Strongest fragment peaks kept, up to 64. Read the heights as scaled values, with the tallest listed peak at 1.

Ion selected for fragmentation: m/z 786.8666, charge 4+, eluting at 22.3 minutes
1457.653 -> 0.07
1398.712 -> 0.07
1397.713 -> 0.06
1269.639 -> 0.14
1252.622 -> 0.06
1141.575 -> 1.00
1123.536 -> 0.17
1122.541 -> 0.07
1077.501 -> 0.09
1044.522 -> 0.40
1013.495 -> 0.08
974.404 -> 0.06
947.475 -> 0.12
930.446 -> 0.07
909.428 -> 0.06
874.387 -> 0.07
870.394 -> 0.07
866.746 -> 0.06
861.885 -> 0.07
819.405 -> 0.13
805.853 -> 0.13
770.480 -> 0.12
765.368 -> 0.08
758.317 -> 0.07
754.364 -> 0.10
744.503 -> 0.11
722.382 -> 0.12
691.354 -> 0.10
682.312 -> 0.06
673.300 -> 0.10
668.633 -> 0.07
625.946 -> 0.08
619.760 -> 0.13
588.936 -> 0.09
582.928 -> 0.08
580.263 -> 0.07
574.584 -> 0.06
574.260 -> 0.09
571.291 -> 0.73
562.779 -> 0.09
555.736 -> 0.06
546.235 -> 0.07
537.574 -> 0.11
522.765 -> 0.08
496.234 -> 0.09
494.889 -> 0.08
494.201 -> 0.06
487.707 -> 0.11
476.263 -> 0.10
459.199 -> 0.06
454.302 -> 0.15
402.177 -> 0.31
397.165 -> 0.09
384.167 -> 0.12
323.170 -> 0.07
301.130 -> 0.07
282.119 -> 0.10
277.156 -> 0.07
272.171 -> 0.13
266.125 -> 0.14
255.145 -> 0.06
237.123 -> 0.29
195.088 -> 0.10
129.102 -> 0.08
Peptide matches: {"TYHGSPDQSHQVTGNHQQPPQQNTGFPR as its M+1 isotope": 0.80, "TYHGSPDQSHQVTGN[Deamidated]HQQPPQQNTGFPR": 0.10}
Either deamidation, or the instrument picked a heavier isotope.
Source protein: Caprin-1 (CAPRIN1, Q14444)
Protein's organism: Homo sapiens
Assignments, assuming the first: {"y2 +PR": 272.171, "y4 +GF": 476.263, "y6 +NT": 691.354, "y7 +Q": 819.405, "y8 +Q": 947.475, "y9 +P": 1044.522, "y9++": 522.765, "y10 +P": 1141.575, "y10++": 571.291, "y11 +Q": 1269.639, "y12 +Q": 1397.713, "y23+++": 866.746, "b3 +TYH": 402.177, "b4 +G": 459.199, "b5 +S": 546.235, "b7 +PD": 758.317, "b10++ +QSH": 555.736, "b11++ +Q": 619.760, "b16+++": 582.928, "y2-NH3": 255.145, "y8-NH3": 930.446, "y10-NH3++": 562.779, "y11-NH3": 1252.622, "y19-NH3++": 1077.501, "b3-H2O": 384.167, "a2": 237.123, "HG internal": 195.088, "HQ internal": 266.125, "HGS internal": 282.119, "YH internal": 301.130, "QPP internal": 323.170, "y12 isotope": 1398.712}

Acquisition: The sample was prepared from Homo sapiens. The sample: clinical group: histologically normal; time: fetal; material: ovary; extract: basic reversed-phase peptide fractionation; method: basic reversed-phase fractionation, LTQ Orbitrap Elite; fraction: 15. Fragmented using HCD.